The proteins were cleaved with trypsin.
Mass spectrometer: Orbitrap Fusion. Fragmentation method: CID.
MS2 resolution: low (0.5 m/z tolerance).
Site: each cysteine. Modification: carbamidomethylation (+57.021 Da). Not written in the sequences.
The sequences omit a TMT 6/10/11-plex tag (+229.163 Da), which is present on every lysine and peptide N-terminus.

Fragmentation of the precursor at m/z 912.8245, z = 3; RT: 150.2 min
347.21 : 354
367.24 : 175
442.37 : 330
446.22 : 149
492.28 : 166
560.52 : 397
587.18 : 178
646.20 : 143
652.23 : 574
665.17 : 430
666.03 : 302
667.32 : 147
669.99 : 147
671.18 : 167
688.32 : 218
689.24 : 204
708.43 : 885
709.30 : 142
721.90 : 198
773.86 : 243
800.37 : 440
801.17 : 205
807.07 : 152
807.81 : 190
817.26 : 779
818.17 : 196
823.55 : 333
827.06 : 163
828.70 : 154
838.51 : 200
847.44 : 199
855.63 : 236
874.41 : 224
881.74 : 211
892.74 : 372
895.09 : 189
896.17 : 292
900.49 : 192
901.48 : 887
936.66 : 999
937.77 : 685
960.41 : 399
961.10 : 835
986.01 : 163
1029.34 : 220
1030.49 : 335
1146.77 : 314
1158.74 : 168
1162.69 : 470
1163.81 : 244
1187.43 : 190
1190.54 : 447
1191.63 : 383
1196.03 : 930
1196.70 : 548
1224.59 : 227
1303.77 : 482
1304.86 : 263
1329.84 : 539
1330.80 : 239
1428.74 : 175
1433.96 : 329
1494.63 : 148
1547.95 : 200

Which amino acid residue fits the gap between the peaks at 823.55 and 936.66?
Taking the difference yields 113.11, in agreement with leucine or isoleucine (L/I), residue mass 113.08.

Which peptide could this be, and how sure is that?
VLPIGNLPEGTIICNVEQNVGDR, probability 0.99

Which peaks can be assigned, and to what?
[(936.66, "b7"), (1196.03, "b20 2+"), (817.26, "y7"), (937.77, "b7 isotope"), (652.23, "y11 2+ or b11-H2O 2+"), (1303.77, "y11"), (1162.69, "b9"), (1190.54, "y10"), (800.37, "y7-NH3"), (960.41, "b16 2+"), (1191.63, "y10 isotope"), (347.21, "y3"), (1030.49, "y9"), (823.55, "b6"), (442.37, "b2"), (1433.96, "b12"), (1304.86, "y11 isotope"), (1163.81, "b9 isotope"), (773.86, "b13 2+"), (1224.59, "b21 2+"), (688.32, "y6"), (801.17, "y7-NH3 isotope"), (818.17, "y7 isotope"), (446.22, "y4")]

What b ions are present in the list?
b2, b6, b7, b9, b12, b13, b16, b20 and b21.

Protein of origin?
60S ribosomal protein L8-3 (PAPYR_2809, A0ABQ8UP62), residues 594 to 616.

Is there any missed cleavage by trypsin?
No, none.

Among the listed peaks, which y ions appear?
y3, y4, y6, y7, y9, y10 and y11.